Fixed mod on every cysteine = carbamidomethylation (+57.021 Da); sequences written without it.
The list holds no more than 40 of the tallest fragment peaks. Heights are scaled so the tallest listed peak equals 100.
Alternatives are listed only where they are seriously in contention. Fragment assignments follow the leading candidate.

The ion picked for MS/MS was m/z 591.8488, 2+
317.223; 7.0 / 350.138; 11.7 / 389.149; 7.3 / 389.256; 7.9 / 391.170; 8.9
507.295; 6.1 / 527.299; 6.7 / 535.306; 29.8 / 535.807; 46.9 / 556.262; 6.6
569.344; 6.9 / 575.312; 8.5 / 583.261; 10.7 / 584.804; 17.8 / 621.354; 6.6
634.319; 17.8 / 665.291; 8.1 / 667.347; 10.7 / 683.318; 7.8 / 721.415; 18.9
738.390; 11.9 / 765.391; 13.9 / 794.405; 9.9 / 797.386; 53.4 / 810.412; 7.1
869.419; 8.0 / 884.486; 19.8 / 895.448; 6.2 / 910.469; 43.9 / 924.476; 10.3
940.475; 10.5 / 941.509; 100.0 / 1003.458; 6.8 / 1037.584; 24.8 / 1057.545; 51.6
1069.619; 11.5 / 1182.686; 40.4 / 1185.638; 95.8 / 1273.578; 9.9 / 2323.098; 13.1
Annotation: 884.486 y7, 941.509 y8, 535.306 y9++, 924.476 y8-NH3, 1182.686 prec
First choice: IKGYTNFVLK - good, 90%
Modified residues: none
Elemental formula: C57H91N13O14
Monoisotopic mass: 1181.6808 Da
Explained intensity: 25%
Bonds covered: 3 of 9
Protein: GDP-L-fucose synthase (fcl, A5FN44)
Observed mass: 1181.683 Da

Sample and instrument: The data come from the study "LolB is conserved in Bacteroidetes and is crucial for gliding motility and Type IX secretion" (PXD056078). The specimen is from Flavobacterium johnsoniae. Proteolytic enzyme: trypsin. The experiment used timsTOF Pro as its mass spectrometer.